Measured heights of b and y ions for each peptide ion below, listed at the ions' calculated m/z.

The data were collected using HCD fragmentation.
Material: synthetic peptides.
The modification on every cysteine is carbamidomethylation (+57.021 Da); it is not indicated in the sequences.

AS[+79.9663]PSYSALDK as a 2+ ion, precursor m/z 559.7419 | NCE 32
147.113 260 y1
239.043 120 b2
262.140 250 y2
375.224 120 y3
440.724 290 y8^2
446.261 120 y4
533.293 390 y5
696.356 410 y6
783.388 999 y7
880.441 240 y8

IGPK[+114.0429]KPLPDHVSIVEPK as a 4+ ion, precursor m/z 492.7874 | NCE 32
147.113 130 y1
171.113 150 b2
187.108 10 y3^2
244.166 999 y2
293.184 10 y5^2
368.229 20 b6^2
373.208 60 y3
386.234 20 y7^2
399.896 40 b10^3
424.771 20 b7^2
444.250 20 y12^3
454.764 160 y8^2
461.930 60 b12^3
472.277 130 y4
510.303 100 b4
512.277 20 y9^2
530.811 60 b9^2
560.803 460 y10^2
585.361 150 y5
599.341 260 b10^2
600.012 240 y15^3
617.346 60 y11^2
619.019 410 y16^3
638.398 60 b5
648.875 50 b11^2
665.872 120 y12^2
672.393 549 y6
692.391 160 b12^2
729.919 70 y13^2
735.451 90 b6
748.933 60 b13^2
771.461 150 y7
798.467 40 b14^2
848.535 20 b7
850.988 20 y14^2
908.520 50 y8
1023.547 20 y9
1120.600 100 y10

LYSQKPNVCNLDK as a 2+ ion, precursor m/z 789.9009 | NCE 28
147.113 80 y1
262.140 120 y2
277.155 190 b2
364.187 60 b3
375.224 40 y3
489.267 40 y4
492.245 80 b4
544.282 60 y9^2
602.793 10 b10^2
608.311 30 y10^2
620.340 80 b5
649.297 80 y5
651.827 390 y11^2
716.848 30 b12^2
717.393 20 b6
733.359 140 y12^2
748.366 30 y6
862.409 30 y7
930.504 60 b8
959.461 999 y8
1087.556 180 y9
1090.535 20 b9
1204.578 10 b10
1215.615 30 y10
1302.647 90 y11
1317.662 40 b11
1432.689 60 b12

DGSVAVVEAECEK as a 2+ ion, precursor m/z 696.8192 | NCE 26
147.113 150 y1
260.088 230 b3
276.155 70 y2
359.156 70 b4
430.193 430 b5
436.186 60 y3
529.262 170 b6
565.229 120 y4
628.330 60 b7
636.266 210 y5
765.308 440 y6
864.377 939 y7
963.445 669 y8
1034.482 999 y9
1133.551 120 y10

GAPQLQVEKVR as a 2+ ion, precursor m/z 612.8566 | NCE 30
129.066 20 b2
175.119 20 y1
226.119 140 b3
274.187 10 y2
354.177 20 b4
402.282 20 y3
467.261 40 b5
500.301 40 y8^2
531.325 110 y4
548.827 999 y9^2
584.346 20 y10^2
595.320 20 b6
630.393 60 y5
758.452 120 y6
871.536 120 y7
999.595 30 y8
1096.647 30 y9

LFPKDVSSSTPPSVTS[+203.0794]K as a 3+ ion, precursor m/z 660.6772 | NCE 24
261.160 280 b2
459.743 999 y7^2
481.253 10 b9^2
510.266 40 y8^2
531.777 20 b10^2
700.403 20 b6
772.404 10 b15^2
787.435 20 b7
821.425 140 y6
860.436 290 y15^2
874.467 70 b8
918.478 659 y7
961.499 50 b9
1019.526 20 y8
1062.547 220 b10

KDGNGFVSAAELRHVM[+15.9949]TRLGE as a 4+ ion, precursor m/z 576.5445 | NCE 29
148.060 210 y1
244.129 20 b2
310.145 20 b6^2
359.680 20 b7^2
403.196 40 b8^2
409.892 20 y10^3
411.213 20 y7^2
415.194 10 b4
438.714 10 b9^2
472.215 110 b5
476.586 80 y12^3
494.920 10 b14^3
500.265 80 y13^3
529.275 300 y14^3
557.793 50 y9^2
562.298 100 y15^3
575.315 20 y5
611.321 20 y16^3
614.335 130 y10^2
619.283 430 b6
630.328 20 y17^3
673.347 30 b13^2
678.856 210 y11^2
687.350 50 y19^3
700.365 30 b19^3
714.375 470 y12^2
718.352 170 b7
719.372 80 b20^3
722.350 40 y6
725.692 80 y20^3
741.876 50 b14^2
749.893 360 y13^2
793.409 999 y14^2
805.384 40 b8
821.419 20 y7
842.944 160 y15^2
876.421 30 b9
944.989 20 y17^2

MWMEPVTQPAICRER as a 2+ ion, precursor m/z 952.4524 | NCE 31
175.119 111 y1
318.127 444 b2
449.168 111 b3
663.851 999 y11^2
793.893 111 y13^2

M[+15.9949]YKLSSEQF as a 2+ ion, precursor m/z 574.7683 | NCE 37
166.086 999 y1
294.145 80 y2
311.106 220 b2
428.199 30 b7^2
439.201 140 b3
552.285 220 b4
639.317 120 b5
726.349 160 b6
855.392 150 b7

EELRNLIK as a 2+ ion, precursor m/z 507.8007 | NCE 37
147.113 589 y1
259.092 70 b2
260.197 130 y2
321.664 20 b5^2
373.281 20 y3
378.206 20 b6^2
378.758 50 y6^2
443.279 20 y7^2
487.324 20 y4
528.278 120 b4
642.321 789 b5
643.425 40 y5
755.405 999 b6
756.509 60 y6
868.489 290 b7